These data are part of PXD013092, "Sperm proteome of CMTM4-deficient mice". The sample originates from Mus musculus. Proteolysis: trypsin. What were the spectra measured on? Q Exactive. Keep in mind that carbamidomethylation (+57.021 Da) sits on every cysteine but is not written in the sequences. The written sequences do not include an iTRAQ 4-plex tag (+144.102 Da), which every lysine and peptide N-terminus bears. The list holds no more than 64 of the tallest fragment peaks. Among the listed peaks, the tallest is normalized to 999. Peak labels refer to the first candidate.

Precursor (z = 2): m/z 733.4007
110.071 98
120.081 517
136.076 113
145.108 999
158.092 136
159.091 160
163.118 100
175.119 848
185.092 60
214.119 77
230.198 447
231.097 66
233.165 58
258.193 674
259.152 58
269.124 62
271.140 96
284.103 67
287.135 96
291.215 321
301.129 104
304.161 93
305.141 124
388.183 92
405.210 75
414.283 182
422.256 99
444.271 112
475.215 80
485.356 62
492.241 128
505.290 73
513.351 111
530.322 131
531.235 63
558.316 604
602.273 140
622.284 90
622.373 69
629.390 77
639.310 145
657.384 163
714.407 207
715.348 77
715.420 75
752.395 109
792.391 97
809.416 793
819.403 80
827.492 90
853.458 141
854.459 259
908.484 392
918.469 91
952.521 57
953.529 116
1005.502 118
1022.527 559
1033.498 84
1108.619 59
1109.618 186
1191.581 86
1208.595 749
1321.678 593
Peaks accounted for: 175.119 = y1, 304.161 = y2, 405.210 = y3, 492.241 = y4, 639.310 = y5, 752.395 = y6, 809.416 = y7, 908.484 = y8, 1022.527 = y9, 258.193 = b1, 444.271 = b2, 558.316 = b3, 657.384 = b4, 714.407 = b5, 827.492 = b6, 158.092 = y1-NH3, 287.135 = y2-NH3, 388.183 = y3-NH3, 475.215 = y4-NH3, 622.284 = y5-NH3, 792.391 = y7-NH3, 1005.502 = y9-NH3, 1191.581 = y10-NH3, 230.198 = a1, 530.322 = a3, 629.390 = a4, 214.119 = NV internal, 231.097 = TE internal, 271.140 = NVG internal, 301.129 = WN internal, 120.081 = imm(F), 159.091 = imm(W), 145.108 = intact tag
Putative peptide: LWNVGLFSTER
Conf.: almost certain, 99%
Competing matches: none in contention
Formula: C65[13C]3H104N17[15N]O18 | Calculated monoisotopic mass: 1464.7847 Da | Mass error: +1.5 ppm | Bond coverage: 10 of 10 | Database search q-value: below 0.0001 | Protein: Transmembrane protein 249 (Tmem249, A0AAQ4VMS7) | Position in protein: 19-29 | Protein's organism: Mus musculus | Order taken from the database: none